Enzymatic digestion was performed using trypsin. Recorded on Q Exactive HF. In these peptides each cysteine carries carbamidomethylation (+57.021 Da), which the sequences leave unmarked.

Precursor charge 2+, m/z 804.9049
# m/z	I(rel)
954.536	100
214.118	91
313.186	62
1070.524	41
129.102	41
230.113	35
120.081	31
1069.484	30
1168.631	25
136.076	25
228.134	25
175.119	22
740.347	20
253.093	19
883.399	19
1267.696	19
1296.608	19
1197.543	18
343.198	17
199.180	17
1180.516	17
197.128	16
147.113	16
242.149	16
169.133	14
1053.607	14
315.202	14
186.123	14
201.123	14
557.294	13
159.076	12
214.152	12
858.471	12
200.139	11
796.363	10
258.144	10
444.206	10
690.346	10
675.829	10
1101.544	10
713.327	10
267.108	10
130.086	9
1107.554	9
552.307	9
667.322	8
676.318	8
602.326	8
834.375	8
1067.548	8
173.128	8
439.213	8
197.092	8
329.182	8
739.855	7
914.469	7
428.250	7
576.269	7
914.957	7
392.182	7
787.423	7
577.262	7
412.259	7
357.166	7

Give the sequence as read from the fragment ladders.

The precursor sits at m/z 804.9049 with charge 2+, so the neutral mass is 1607.795 Da.

y fragments, read from the C-terminus, starting with one water and one proton (19.018):
y1 147.113: +128.095 = K
y3 439.213: +292.100 = a mass that would fit E + Y
y4 552.307: +113.094 = L/I
y5 667.322: +115.015 = D
y6 796.363: +129.041 = E
y7 883.399: +87.036 = S
y8 1069.484: +186.085 = W
y9 1197.543: +128.059 = Q
y10 1296.608: +99.065 = V
Subtracting the last y ion from MH+: 312.19 = tentatively R + R

From the N-terminus, the b series, with one proton (1.007) as its origin:
b2 214.118: +213.111 = a mass that would fit G + R, or N + V
b3 313.186: +99.068 = V
b4 412.259: +99.073 = V

Partial sequence: [213.111]VVQWSEDL[292.100]K. Read L as L or I.

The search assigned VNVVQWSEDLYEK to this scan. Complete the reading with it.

213.111 = VN (calculated 213.111)
292.100 = YE (calculated 292.106)
Total: 1607.783 Da calculated, 1607.795 Da from the precursor.

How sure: very likely
Assigned peaks: 214.118 is b2, 313.186 is b3, 129.102 is y1-H2O, 1069.484 is y8, 136.076 is immonium Y, 883.399 is y7, 1296.608 is y10, 1197.543 is y9, 1180.516 is y9-NH3, 147.113 is y1, 186.123 is a2, 796.363 is y6, 258.144 is y2-H2O, 130.086 is y1-NH3, 552.307 is y4, 667.322 is y5, 439.213 is y3, 197.092 is b2-NH3, 392.182 is int(DLY), 412.259 is b4
Likely interfering peptide: TGAIVDVPVGNELLGR [z=2] - 159.076 is b2, 175.119 is y1, 230.113 is b3, 343.198 is b4, 557.294 is b6, 954.536 is y9, 1053.607 is y10, 1168.631 is y11, 1267.696 is y12